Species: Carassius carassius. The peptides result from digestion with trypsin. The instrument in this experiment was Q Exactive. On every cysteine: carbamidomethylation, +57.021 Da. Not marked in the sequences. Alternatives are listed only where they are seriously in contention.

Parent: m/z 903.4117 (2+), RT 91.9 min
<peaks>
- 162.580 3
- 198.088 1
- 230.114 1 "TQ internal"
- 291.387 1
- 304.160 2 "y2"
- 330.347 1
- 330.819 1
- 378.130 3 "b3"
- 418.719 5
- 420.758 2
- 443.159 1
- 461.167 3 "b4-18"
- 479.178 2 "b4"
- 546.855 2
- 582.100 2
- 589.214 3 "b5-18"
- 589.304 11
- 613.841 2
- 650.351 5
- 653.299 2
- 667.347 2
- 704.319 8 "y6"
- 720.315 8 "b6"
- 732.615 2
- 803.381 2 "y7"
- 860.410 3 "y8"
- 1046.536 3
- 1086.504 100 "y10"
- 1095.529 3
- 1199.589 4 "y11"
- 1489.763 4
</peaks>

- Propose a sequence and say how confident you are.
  {"DDFTQIPEGVN(+0.98)GVEER": 0.90}

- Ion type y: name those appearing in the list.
  y2, y6, y7, y8, y10 and y11.